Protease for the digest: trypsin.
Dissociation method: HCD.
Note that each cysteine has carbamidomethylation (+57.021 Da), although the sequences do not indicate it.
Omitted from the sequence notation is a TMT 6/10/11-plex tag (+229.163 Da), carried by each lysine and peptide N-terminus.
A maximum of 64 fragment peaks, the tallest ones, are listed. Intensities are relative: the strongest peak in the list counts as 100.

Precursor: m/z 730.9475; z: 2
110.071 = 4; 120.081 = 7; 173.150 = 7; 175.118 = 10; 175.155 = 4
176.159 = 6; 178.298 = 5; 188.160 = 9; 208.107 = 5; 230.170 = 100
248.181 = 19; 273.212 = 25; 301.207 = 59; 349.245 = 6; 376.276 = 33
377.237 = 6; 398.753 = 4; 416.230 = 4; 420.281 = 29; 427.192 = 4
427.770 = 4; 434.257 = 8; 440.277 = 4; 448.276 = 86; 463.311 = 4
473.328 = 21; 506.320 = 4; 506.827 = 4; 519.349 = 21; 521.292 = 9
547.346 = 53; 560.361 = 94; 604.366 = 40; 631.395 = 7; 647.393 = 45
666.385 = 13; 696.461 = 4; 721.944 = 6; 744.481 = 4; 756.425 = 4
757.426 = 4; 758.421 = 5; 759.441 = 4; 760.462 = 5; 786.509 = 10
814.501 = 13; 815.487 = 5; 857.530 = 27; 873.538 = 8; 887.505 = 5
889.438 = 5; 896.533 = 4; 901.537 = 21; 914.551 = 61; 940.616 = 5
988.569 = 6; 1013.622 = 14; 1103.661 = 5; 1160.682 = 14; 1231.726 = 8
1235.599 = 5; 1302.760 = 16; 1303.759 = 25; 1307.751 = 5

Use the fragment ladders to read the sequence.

Precursor (2+) at m/z 730.9475: neutral mass 1459.880 Da.

y ions in order from the C-terminus, measured from water plus a proton (19.018):
y1 376.276: +357.258 = K(+229.16)
y2 463.311: +87.035 = S
y3 560.361: +97.050 = P
y4 647.393: +87.032 = S
y6 857.530: +210.137 = possibly L/I + P
y7 914.551: +57.021 = G
y8 1013.622: +99.071 = V
y9 1160.682: +147.060 = F
How far from the last y ion to MH+? 300.21 = A with the terminal +229.16

Take a proton (1.007) as the start and read the b series from the N-terminus:
b1 301.207: +300.200 = A with the terminal +229.16
b2 448.276: +147.069 = F
b3 547.346: +99.070 = V
b4 604.366: +57.020 = G
b6 814.501: +210.135 = possibly L/I + P
b7 901.537: +87.036 = S
From the last b ion up to MH+ less water: 541.34 = a gap, not read here

These singly charged ions give only part of the sequence: AFVG[210.135 Da]SPSK.

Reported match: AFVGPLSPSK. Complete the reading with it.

The gap of 210.135 is PL, calculated 210.137.
The whole peptide comes to 1459.880 Da, against 1459.880 measured.

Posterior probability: 99%
Peak labels: y1 376.28 | y2 463.31 | y3 560.36 | y4 647.39 | y6 857.53 | y7 914.55 | y8 1013.62 | y9 1160.68 | b1 301.21 | b2 448.28 | b3 547.35 | b4 604.37 | b6 814.50 | b7 901.54 | y7-H2O 896.53 | a1 273.21 | a2 420.28 | a3 519.35 | a6 786.51 | a7 873.54 | precursor-H2O++ 721.94 | imm F 120.08 | intact tag 230.17